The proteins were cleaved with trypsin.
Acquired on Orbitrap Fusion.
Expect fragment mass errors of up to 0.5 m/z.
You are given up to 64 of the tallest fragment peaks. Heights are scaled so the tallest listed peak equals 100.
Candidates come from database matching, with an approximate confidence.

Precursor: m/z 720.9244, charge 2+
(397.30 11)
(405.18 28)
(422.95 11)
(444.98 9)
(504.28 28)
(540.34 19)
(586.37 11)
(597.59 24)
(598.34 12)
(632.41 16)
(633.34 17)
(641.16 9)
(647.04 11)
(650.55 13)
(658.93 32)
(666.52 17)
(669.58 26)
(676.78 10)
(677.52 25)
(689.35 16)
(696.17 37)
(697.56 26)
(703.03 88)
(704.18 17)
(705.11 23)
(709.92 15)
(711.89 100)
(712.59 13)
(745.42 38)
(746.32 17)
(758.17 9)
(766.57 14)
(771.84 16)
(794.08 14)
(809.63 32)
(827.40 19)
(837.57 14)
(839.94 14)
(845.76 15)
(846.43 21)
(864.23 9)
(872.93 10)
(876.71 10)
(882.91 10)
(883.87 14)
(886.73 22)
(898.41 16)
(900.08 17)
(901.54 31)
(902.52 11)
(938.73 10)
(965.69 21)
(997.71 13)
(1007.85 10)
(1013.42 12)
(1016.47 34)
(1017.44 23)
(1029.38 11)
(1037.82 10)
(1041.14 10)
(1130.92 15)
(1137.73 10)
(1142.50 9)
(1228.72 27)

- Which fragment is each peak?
  y3 +TER 405.18
y4 +V 504.28
y5 +Q 632.41
y6 +I 745.42
y7^2 +V 422.95
y8 +G 901.54
y9 +D 1016.47
y11 +VL 1228.72
b5 540.34
b8 +GVI 809.63
b11 +QVT 1137.73
a4 397.30
prec-H2O^2 711.89
y6 isotope 746.32
y8 isotope 902.52
y9 isotope 1017.44

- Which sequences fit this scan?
  VLVLDGVIQVTER (very strong, 99%)

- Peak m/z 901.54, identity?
  The peak at m/z 901.54 belongs to y8, i.e. the last 8 residues (GVIQVTER), charge 1+.

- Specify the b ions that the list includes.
  b5, b8 and b11.

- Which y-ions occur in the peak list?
  y3, y4, y5, y6, y7, y8, y9 and y11.

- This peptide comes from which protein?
  spermidine synthase (KP509_23G040100, A0A8T2RZM6), residues 62 to 74.